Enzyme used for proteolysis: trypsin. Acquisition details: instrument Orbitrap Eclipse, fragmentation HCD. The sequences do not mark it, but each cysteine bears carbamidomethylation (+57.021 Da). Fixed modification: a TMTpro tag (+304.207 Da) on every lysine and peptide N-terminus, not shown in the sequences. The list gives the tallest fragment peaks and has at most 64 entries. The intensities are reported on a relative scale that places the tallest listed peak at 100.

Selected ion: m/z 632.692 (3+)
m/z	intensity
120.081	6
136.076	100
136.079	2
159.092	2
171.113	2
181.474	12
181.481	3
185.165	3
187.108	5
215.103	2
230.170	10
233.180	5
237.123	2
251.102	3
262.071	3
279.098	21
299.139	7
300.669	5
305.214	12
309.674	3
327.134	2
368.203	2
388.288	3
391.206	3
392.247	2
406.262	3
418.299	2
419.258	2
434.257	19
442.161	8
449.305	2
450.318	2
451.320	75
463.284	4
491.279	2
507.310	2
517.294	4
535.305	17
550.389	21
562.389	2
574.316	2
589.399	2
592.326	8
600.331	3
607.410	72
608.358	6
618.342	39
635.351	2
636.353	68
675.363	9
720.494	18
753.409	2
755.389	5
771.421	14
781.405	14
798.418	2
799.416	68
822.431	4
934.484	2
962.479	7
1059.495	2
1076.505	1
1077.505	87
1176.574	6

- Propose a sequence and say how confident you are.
  1. ETTYYDVLGVK: 0.99

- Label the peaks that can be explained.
  451.320 y1, 550.389 y2, 607.410 y3, 720.494 y4, 434.257 b1, 535.305 b2, 636.353 b3, 799.416 b4, 962.479 b5, 1077.505 b6, 1176.574 b7, 589.399 y3-H2O, 517.294 b2-H2O, 618.342 b3-H2O, 781.405 b4-H2O, 1059.495 b6-H2O, 406.262 a1, 507.310 a2, 608.358 a3, 771.421 a4, 934.484 a5, 171.113 internal LG, 187.108 internal DV-CO, 215.103 internal DV, 251.102 internal YD-CO, 279.098 internal YD, 299.139 internal YY-CO, 327.134 internal YY, 442.161 internal YYD, 136.076 imm. Y, 305.214 tag ion

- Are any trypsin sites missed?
  None were missed.

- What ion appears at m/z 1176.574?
  m/z: 1176.574 | Ion: b7 | Description: the first 7 residues (ETTYYDV), charge 1+

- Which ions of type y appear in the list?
  y1, y2, y3 and y4.

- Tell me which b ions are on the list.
  b1, b2, b3, b4, b5, b6 and b7.